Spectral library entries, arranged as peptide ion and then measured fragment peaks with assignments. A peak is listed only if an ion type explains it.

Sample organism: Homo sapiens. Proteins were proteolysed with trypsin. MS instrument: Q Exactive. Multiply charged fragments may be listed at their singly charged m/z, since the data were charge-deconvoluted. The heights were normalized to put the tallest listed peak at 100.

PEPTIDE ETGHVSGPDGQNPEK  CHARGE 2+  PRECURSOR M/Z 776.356
110.072, 36% = imm(H)
129.102, 28% = y1-H2O
130.086, 19% = y1-NH3
147.113, 20% = y1
258.146, 4% = y2-H2O
296.134, 11% = int TGH
355.198, 5% = y3-H2O
373.208, 62% = y3
395.202, 9% = int TGHV
397.182, 25% = a4
407.169, 42% = b4-H2O
425.176, 49% = b4
487.249, 13% = y4
496.249, 22% = a5
506.234, 18% = b5-H2O
524.245, 21% = b5
884.400, 11% = y8
941.426, 18% = y9
1028.466, 100% = y10
1127.522, 20% = y11
Probability correct: 0.99

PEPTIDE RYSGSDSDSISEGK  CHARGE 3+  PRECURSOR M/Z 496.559
102.056, 14% = imm(E)
112.087, 7% = imm(R-NH3)
129.103, 82% = y1-H2O
130.087, 15% = y1-NH3
136.076, 100% = imm(Y)
145.061, 9% = int SG
147.113, 21% = y1
173.129, 24% = int SI-CO
175.072, 8% = int SD-CO
183.114, 4% = int SI-H2O
185.057, 10% = int SD-H2O
186.124, 13% = y2-H2O
187.109, 5% = y2-NH3
189.088, 4% = int SE-CO
199.072, 7% = int SE-H2O
201.124, 8% = int SI
203.067, 16% = int SD
204.135, 56% = y2
217.083, 12% = int SE
233.093, 14% = int YS-H2O
251.103, 19% = int YS
315.167, 13% = y3-H2O
320.173, 9% = b2
333.178, 8% = y3
389.195, 4% = b3-H2O
407.205, 9% = b3
420.210, 71% = y4
464.227, 23% = b4
523.264, 8% = a5
533.298, 9% = y5
551.259, 24% = b5
620.326, 31% = y6
648.279, 5% = b6-H2O
649.258, 5% = b6-NH3
666.285, 59% = b6
717.350, 5% = y7-H2O
753.317, 7% = b7
850.334, 7% = b8-H2O
868.344, 18% = b8
937.365, 12% = b9-H2O
955.374, 6% = b9
Probability correct: 0.99

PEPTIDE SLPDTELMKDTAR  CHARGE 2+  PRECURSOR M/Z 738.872
102.056, 25% = imm(E)
173.129, 50% = a2
175.120, 46% = y1
183.113, 19% = b2-H2O
201.124, 27% = b2
347.202, 19% = y3
462.234, 12% = y4
590.323, 19% = y5
721.367, 31% = y6
834.449, 23% = y7
1046.529, 9% = y9-H2O
1064.542, 43% = y9
1179.565, 10% = y10
1213.590, 9% = b11-H2O
1276.622, 100% = y11
Probability correct: 0.99